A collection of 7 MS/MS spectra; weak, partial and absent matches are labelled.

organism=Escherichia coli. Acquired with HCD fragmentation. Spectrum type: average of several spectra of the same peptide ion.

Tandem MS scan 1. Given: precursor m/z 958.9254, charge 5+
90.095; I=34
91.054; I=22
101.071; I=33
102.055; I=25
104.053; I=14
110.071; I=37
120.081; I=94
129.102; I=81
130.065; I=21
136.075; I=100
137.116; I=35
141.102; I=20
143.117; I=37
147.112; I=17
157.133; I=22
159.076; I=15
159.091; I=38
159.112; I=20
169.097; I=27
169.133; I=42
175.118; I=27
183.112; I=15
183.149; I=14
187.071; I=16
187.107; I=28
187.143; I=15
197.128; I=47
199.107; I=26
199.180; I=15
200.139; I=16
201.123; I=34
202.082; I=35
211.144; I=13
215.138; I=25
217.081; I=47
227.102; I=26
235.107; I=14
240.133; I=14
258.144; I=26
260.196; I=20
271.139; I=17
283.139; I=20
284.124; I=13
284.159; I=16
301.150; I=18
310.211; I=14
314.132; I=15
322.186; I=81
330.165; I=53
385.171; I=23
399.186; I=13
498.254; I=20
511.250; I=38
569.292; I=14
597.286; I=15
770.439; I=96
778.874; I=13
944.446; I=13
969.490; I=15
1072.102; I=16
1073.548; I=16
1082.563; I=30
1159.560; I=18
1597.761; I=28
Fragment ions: 147.112: y1 +K, 260.196: y2 +L, 770.439: y7, 1072.102: y21^2+, 217.081: b2 +TD, 330.165: b3 +L, 129.102: y1-H2O, 240.133: int. SVA-H2O, 258.144: int. SVA, 271.139: int. AQA, 283.139: int. PAN, 284.159: int. SPV, 310.211: int. PVI, 314.132: int. PTD, 399.186: int. DSPV, 511.250: int. PANLD, 597.286: int. PTDSPV, 101.071: Imm-Q, 102.055: Imm-E, 110.071: Imm-H, 120.081: Imm-F
Peptide call: TDLISVAVEPTDSPVIAQALAGEEIKPGPHKIQGIGAGFIPANLDLK (confidence 60%)

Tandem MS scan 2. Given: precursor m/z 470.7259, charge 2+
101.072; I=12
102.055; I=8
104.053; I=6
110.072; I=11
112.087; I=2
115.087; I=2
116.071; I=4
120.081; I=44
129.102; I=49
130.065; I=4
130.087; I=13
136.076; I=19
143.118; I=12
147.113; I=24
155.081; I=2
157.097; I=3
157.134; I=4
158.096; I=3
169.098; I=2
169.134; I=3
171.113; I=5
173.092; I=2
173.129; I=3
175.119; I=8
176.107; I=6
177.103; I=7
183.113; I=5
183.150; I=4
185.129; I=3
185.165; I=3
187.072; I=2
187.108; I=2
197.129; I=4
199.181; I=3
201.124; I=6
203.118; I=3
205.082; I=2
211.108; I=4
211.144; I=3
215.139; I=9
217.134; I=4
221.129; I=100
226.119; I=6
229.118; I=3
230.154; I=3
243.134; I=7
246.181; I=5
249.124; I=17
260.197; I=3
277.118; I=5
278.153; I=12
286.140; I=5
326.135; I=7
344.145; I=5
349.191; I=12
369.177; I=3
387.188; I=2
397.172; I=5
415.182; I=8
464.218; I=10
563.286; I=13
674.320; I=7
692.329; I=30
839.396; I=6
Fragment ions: 147.113: y1 +K, 278.153: y2 +M, 349.191: y3 +A, 464.218: y4 +D, 563.286: y5 +V, 692.329: y6 +E, 839.396: y7 +F, 249.124: b2 +TF, 129.102: y1-H2O, 130.087: y1-NH3, 674.320: y6-H2O, 221.129: a2, 187.072: int. DA, 201.124: int. EV-CO, 211.108: int. EV-H2O, 229.118: int. EV, 277.118: int. FE, 286.140: int. VDA, 326.135: int. EVD-H2O, 344.145: int. EVD, 415.182: int. EVDA, 102.055: Imm-E, 104.053: Imm-M, 120.081: Imm-F
Peptide call: TFEVDAMK (confidence 99%)
Intensity explained: 67%

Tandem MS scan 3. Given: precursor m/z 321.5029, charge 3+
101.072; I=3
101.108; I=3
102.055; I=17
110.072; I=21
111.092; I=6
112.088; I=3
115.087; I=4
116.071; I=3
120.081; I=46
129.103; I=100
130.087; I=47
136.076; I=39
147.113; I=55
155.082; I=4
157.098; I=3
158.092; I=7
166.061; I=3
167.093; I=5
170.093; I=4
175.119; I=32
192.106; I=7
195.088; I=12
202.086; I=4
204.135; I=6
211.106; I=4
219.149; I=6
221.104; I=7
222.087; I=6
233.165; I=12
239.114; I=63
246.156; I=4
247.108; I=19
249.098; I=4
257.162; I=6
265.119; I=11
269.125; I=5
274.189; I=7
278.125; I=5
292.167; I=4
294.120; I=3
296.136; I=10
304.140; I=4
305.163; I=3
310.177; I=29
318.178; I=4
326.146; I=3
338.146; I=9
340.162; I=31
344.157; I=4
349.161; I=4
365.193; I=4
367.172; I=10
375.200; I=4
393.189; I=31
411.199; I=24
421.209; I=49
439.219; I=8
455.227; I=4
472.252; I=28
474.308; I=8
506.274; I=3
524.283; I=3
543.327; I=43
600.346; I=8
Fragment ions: 147.113: y1 +K, 310.177: y2 +Y, 439.219: y3 +E, 239.114: b2 +TH, 340.162: b3 +T, 411.199: b4 +A, 524.283: b5 +L, 129.103: y1-H2O, 130.087: y1-NH3, 292.167: y2-H2O, 421.209: y3-H2O, 211.106: y3-H2O^2+, 221.104: b2-H2O, 393.189: b4-H2O, 506.274: b5-H2O, 101.108: Imm-K, 102.055: Imm-E, 110.072: Imm-H, 136.076: Imm-Y
Peptide call: THTALEYK (confidence 99%)
Intensity explained: 58%

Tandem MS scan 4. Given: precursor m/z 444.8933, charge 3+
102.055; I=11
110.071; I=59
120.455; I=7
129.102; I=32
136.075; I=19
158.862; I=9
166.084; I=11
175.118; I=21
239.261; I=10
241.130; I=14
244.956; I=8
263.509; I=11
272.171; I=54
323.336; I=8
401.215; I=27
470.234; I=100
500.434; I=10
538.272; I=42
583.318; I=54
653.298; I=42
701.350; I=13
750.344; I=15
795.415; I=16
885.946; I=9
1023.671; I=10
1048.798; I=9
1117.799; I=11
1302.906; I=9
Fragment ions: 175.118: y1 +R, 272.171: y2 +P, 401.215: y3 +E, 538.272: y4 +H, 653.298: y5 +N[Deamidated], 750.344: y6 +P, 470.234: b4, 583.318: b5 +L, 241.130: b2-NH3, 102.055: Imm-E, 110.071: Imm-H
Peptide call: TRPDLPN[Deamidated]HEPR (confidence 99%)
Intensity explained: 68%

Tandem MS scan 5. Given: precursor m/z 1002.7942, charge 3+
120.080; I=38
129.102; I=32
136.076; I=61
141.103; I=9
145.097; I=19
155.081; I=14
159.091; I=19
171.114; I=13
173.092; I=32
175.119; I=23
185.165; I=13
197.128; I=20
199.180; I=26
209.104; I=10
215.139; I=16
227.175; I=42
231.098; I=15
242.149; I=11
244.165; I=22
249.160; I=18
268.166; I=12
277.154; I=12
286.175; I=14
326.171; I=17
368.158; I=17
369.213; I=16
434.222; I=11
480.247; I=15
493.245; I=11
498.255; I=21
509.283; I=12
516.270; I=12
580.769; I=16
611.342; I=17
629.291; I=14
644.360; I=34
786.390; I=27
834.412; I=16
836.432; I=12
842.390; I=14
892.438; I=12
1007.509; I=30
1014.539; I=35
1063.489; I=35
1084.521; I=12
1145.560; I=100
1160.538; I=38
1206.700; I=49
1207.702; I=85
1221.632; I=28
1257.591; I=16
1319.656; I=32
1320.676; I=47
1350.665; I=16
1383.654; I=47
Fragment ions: 244.165: y2 +PK, 509.283: y5 +GAH, 842.390: y7 +WM[Oxidation], 1084.521: y9 +EL, 1383.654: y12 +PMA, 173.092: b2 +TA, 286.175: b3 +L, 516.270: b5 +TE, 129.102: y1-H2O, 1319.656: y12-CH4SO, 155.081: b2-H2O, 268.166: b3-H2O, 369.213: b4-H2O, 498.255: b5-H2O, 611.342: b6-H2O, 145.097: a2, 136.076: Imm-Y, 159.091: Imm-W, 1320.676: y12-CH4SO isotope
Peptide call: TALTELYGMEN[Deamidated]PSSQPMAELWM[Oxidation]GAHPK (confidence 90%)
Intensity explained: 34%

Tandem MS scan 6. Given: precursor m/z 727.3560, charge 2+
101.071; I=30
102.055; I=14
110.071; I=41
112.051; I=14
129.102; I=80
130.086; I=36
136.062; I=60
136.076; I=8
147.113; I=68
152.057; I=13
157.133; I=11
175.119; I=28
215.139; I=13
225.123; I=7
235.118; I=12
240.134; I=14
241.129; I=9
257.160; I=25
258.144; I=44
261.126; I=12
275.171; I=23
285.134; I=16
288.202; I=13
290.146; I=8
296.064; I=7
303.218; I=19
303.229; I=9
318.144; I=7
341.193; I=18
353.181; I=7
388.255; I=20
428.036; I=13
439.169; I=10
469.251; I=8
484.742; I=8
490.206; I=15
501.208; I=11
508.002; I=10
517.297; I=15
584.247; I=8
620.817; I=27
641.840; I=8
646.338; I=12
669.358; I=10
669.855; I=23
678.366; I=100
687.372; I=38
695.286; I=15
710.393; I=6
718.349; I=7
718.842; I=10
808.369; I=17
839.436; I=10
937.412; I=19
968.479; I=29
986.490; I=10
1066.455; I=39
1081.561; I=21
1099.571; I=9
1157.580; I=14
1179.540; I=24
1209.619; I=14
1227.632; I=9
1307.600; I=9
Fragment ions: 147.113: y1 +K, 275.171: y2 +Q, 388.255: y3 +L, 517.297: y4 +E, 646.338: y5 +E, 439.169: b3 +T[Phospho]RT, 695.286: b5 +QQ, 808.369: b6 +I, 937.412: b7 +E, 1066.455: b8 +E, 1179.540: b9 +L, 1307.600: b10 +Q, 129.102: y1-H2O, 130.086: y1-NH3, 257.160: y2-H2O, 258.144: y2-NH3, 1099.571: y9-NH3, 341.193: b3-H3PO4, 469.251: b4-H3PO4, 710.393: b6-H3PO4, 839.436: b7-H3PO4, 968.479: b8-H3PO4, 484.742: b8-H3PO4^2+, 1081.561: b9-H3PO4, 1209.619: b10-H3PO4, 678.366: precursor-H3PO4^2+, 718.349: precursor-H2O^2+, 718.842: precursor-NH3^2+, 101.071: Imm-Q, 102.055: Imm-E
Peptide call: T[Phospho]RTQQIEELQK (confidence 55%); else TRT[Phospho]QQIEELQK (confidence 45%)

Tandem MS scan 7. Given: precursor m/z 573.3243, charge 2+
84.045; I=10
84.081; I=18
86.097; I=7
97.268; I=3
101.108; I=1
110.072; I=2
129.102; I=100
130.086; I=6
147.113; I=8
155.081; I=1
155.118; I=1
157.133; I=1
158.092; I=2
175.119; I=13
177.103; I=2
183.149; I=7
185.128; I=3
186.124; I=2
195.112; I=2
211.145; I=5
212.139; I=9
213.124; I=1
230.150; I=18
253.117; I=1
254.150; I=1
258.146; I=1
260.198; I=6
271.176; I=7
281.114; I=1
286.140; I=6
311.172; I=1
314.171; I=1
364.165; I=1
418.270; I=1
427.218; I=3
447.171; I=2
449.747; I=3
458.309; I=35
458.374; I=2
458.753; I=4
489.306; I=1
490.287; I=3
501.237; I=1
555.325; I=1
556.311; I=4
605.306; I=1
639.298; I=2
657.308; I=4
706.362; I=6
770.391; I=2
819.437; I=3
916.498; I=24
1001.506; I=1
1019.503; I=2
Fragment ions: 147.113: y1 +K, 260.198: y2 +I, 490.287: y4 +TE, 706.362: y6 +TD, 916.498: y8 +PL, 458.753: y8^2+, 230.150: b2 +TK, 129.102: y1-H2O, 130.086: y1-NH3, 449.747: y8-H2O^2+, 212.139: b2-H2O, 213.124: b2-NH3, 427.218: int. PLTD, 447.171: int. TDTE, 657.308: int. PLTDTE, 84.045: Imm-E-H2O, 84.081: Imm-K-NH3, 86.097: Imm-L/I, 101.108: Imm-K
Peptide call: TKPLTDTEIK (confidence 99%)
Intensity explained: 65%